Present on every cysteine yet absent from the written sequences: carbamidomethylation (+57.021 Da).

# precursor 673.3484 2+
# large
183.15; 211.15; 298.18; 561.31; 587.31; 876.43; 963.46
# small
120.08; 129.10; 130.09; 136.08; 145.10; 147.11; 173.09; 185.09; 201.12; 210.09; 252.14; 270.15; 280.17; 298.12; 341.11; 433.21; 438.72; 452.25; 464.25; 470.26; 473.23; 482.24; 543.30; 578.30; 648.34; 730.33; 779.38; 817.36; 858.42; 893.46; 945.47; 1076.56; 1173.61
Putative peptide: TAPLSPMSPPGYK (confidence 0.99)
Monoisotopic mass: 1344.6748 Da
Error: +5.5 ppm
Matched intensity: 92%
From protein: Gap junction alpha-1 protein (GJA1, P17302)
Location: 275-287
Protein's organism: Homo sapiens
Neutral mass: 1344.682 Da
Annotated peaks:
147.11: y1
464.25: y4
561.31: y5
648.34: y6
779.38: y7
876.43: y8
438.72: y8++
963.46: y9
482.24: y9++
1173.61: y11
587.31: y11++
173.09: b2
270.15: b3
470.26: b5
129.10: y1-H2O
130.09: y1-NH3
858.42: y8-H2O
473.23: y9-H2O++
578.30: y11-H2O++
252.14: b3-H2O
452.25: b5-H2O
145.10: a2
183.15: int. PL-CO
185.09: int. SP
201.12: int. LS
211.15: int. PL
280.17: int. PLS-H2O
298.18: int. PLS
136.08: imm. Y

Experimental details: Material from Homo sapiens was analysed. The data were collected using HCD fragmentation.